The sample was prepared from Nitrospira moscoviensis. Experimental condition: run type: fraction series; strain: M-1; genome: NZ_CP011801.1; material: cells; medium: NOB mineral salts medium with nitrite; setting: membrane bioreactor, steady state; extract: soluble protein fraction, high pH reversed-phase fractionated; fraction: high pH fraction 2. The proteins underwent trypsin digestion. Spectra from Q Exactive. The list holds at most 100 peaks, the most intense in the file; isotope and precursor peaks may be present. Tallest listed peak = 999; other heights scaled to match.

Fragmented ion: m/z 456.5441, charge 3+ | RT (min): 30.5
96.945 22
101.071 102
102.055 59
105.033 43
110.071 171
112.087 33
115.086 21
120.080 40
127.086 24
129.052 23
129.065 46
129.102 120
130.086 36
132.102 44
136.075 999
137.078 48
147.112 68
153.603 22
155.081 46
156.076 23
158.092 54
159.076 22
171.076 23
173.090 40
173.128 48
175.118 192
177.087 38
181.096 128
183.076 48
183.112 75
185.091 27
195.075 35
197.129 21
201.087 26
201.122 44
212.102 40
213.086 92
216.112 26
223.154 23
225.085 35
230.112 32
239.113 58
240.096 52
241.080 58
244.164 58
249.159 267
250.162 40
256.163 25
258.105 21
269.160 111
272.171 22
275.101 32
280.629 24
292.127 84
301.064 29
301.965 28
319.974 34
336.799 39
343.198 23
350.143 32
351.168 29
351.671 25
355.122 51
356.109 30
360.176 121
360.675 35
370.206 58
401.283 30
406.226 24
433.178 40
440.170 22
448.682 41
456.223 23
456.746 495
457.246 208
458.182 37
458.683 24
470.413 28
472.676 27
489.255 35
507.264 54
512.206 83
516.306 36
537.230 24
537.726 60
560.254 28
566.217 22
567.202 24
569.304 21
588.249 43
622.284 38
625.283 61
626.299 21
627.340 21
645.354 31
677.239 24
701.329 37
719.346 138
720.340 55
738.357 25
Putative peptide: LYQEDPDHTHI, 99%
Formula: C60H86N16O21 | Calculated monoisotopic mass: 1366.6153 Da | Precursor mass error: -3.6 ppm | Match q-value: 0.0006 | Protein: Probable nicotinate-nucleotide adenylyltransferase (nadD, A0A0K2G904) | Organism: Nitrospira moscoviensis
Matched peaks: 132.102 [y1 +I] | 269.160 [y2 +H] | 370.206 [y3 +T] | 507.264 [y4 +H] | 622.284 [y5 +D] | 719.346 [y6 +P] | 360.176 [y6++] | 489.255 [y4-H2O] | 701.329 [y6-H2O] | 351.168 [y6-H2O++] | 537.230 [y9-H2O++] | 537.726 [y9-NH3++] | 249.159 [a2] | 350.143 [int. PDH] | 588.249 [int. PDHTH] | 101.071 [Q immonium] | 102.055 [E immonium] | 110.071 [H immonium] | 136.075 [Y immonium] | 137.078 [Y immonium isotope] | 250.162 [a2 isotope] | 351.671 [y6-H2O++ isotope] | 360.675 [y6++ isotope]